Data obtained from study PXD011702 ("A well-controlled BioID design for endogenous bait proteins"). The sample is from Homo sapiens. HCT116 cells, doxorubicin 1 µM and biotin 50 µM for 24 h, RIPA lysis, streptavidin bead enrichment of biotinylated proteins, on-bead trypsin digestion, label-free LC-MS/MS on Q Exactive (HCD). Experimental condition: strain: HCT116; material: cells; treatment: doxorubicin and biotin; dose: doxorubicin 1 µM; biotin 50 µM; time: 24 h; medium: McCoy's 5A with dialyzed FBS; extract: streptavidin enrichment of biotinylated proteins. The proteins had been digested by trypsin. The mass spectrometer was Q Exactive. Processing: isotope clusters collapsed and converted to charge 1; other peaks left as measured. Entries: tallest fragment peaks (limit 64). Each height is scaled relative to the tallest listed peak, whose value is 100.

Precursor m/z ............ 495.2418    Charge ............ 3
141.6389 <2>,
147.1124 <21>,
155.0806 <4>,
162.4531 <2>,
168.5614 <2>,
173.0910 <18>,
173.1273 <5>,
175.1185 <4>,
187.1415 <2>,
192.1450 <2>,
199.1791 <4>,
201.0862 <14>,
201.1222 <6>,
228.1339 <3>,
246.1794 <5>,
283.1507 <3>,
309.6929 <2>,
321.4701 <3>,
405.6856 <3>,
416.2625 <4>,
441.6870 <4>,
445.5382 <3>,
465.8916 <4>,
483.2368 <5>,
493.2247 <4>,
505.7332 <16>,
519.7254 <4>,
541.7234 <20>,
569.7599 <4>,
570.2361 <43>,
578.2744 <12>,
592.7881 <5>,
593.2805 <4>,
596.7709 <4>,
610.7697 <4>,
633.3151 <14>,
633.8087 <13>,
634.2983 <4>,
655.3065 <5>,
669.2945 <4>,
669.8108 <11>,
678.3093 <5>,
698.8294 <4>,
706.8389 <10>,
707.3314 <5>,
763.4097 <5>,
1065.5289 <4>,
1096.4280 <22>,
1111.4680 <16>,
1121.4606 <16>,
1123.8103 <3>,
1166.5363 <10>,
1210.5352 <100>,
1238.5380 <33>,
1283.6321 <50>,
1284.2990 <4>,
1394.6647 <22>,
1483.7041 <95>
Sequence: none found
Precursor neutral mass: 1482.704 Da